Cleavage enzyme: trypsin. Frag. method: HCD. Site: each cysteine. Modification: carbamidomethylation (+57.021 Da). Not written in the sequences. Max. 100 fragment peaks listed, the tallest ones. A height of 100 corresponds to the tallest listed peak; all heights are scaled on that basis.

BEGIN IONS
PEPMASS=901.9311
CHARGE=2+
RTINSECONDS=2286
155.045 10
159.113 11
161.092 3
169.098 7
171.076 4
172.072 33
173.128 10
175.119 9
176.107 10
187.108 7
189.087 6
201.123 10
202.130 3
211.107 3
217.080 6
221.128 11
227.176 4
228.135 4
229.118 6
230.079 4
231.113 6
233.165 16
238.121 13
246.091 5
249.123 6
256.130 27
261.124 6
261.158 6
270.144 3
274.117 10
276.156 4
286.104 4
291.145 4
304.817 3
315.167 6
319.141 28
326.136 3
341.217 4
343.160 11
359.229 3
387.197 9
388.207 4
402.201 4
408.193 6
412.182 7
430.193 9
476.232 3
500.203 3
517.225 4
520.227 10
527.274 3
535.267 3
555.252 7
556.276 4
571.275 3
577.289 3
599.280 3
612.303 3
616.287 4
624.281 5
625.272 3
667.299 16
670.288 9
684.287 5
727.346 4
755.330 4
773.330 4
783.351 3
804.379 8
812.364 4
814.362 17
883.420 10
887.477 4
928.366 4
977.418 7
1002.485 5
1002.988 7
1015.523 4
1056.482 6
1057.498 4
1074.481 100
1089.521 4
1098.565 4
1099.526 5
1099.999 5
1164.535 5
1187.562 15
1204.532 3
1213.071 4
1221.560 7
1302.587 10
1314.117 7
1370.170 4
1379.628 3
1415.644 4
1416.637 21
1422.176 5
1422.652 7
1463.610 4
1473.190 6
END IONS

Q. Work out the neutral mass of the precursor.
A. 1801.848 Da, from (m/z − 1.00728) × 2.

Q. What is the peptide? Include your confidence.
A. VSSLNDLPYFFDEEK
Match confidence: 99%

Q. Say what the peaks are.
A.
* 159.11 = a2
* 169.10 = b2-H2O
* 187.11 = b2
* 256.13 = b3-H2O
* 276.16 = y2
* 315.17 = internal-SLN
* 343.16 = internal-LND
* 402.20 = internal-SSLN
* 408.19 = internal-PYF
* 430.19 = internal-SLND
* 520.23 = y4
* 616.29 = b6
* 667.30 = y5
* 670.29 = internal-PYFFD
* 814.36 = y6
* 977.42 = y7
* 1056.48 = y8-H2O
* 1074.48 = y8
* 1187.56 = y9
* 1302.59 = y10
* 1416.64 = y11

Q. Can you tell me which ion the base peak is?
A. Assignment for m/z 1074.481: y8, i.e. the last 8 residues (PYFFDEEK), charge 1+.